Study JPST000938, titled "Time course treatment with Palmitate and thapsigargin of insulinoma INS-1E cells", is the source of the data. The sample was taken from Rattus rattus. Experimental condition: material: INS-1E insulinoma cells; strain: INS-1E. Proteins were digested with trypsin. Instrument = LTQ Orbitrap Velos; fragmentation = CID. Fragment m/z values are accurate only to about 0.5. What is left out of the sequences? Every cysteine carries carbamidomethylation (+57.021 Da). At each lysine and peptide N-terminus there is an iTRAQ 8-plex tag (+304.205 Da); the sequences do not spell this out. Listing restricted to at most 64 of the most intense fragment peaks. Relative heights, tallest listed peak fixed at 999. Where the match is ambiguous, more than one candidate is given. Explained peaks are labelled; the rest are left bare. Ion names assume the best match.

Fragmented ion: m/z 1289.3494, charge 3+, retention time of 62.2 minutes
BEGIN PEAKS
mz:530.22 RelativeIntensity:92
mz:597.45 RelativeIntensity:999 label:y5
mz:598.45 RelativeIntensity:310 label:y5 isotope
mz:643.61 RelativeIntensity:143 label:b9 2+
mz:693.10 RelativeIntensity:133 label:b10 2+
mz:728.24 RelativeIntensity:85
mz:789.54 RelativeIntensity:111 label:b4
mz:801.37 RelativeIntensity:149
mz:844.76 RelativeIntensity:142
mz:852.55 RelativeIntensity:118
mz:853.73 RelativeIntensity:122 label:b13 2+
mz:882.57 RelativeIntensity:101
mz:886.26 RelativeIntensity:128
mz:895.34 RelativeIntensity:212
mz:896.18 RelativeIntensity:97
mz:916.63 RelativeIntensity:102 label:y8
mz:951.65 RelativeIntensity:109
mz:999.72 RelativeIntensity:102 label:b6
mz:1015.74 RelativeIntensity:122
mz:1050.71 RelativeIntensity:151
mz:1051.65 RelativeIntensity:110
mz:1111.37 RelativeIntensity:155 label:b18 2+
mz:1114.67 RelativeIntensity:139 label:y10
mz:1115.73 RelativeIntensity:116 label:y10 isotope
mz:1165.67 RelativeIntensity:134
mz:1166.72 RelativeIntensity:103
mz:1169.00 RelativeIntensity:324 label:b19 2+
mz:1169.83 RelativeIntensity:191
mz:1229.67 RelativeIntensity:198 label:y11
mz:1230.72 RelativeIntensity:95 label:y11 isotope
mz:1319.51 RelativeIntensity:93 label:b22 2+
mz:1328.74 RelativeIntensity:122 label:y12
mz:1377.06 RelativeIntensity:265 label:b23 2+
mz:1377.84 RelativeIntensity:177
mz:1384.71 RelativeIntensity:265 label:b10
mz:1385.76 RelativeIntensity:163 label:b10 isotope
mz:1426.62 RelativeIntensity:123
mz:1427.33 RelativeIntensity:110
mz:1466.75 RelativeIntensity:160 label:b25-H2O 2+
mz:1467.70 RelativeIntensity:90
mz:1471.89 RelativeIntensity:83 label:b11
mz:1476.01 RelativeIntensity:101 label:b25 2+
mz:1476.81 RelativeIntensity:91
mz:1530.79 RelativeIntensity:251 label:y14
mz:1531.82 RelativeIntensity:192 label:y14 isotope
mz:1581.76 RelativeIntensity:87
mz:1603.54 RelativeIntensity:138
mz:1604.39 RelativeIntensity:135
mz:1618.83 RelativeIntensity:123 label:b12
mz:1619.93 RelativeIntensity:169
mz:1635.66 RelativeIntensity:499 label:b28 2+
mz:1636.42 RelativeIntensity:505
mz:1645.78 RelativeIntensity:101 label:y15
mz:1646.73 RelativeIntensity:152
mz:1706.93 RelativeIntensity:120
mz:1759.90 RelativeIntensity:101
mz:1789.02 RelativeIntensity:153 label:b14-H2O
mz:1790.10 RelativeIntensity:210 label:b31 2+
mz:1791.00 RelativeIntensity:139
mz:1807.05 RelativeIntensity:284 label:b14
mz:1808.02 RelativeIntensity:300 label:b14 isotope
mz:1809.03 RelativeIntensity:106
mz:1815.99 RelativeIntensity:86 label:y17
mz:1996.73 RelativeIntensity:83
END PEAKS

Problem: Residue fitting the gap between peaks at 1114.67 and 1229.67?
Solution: The difference is 115.00, which corresponds to aspartate (D), residue mass 115.03.

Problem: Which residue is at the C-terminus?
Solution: R, that is, arginine.

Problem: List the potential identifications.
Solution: {"QLSRPLSQAVSFSTPFGLDSDVDVVM[+15.9949]GDPVLLR": "confident, 99%"}

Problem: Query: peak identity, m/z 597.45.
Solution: mz=597.45; ion=y5; description=the last 5 residues (PVLLR), charge 1+